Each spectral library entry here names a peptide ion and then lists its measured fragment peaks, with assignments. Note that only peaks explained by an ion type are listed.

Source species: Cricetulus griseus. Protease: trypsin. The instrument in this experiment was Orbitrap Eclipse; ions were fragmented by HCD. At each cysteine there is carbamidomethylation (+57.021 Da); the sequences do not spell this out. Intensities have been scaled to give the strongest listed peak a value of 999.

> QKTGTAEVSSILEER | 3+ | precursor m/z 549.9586
989.491   56 [b10+]
971.479   98 [b10-H2O+]
932.506   158 [y8+]
833.437   994 [y7+]
815.427   139 [b8+]
797.416   197 [b8-H2O+]
746.406   604 [y6+]
716.358   316 [b7+]
699.335   221 [b7-NH3+]
698.348   196 [b7-H2O+]
659.373   382 [y5+]
570.291   71 [b6-NH3+]
546.290   999 [y4+]
443.223   43 [b9-NH3++]
442.728   69 [b9-H2O++]
433.205   354 [y3+]
408.218   90 [b8++]
399.212   90 [b8-H2O++]
358.683   113 [b7++]
349.678   71 [b7-H2O++]
304.162   228 [y2+]
240.135   78 [b2-NH3+]
239.151   46 [b2-H2O+]
229.119   57 [EV internal]
201.124   105 [SI internal]
201.087   53 [AE internal]
175.119   162 [y1+]
173.129   88 [SI-CO internal]
Reliability: almost certain

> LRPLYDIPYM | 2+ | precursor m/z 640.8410
1131.618   109 [b9+]
1103.626   60 [a9+]
871.504   998 [b7+]
843.509   49 [a7+]
758.420   999 [b6+]
489.235   44 [PLYD internal]
484.783   99 [b8++]
436.256   66 [b7++]
410.175   483 [y3+]
379.714   39 [b6++]
313.122   155 [y2+]
270.193   65 [b2+]
253.166   74 [b2-NH3+]
150.058   97 [y1+]
136.076   179 [immonium Y]
Reliability: almost certain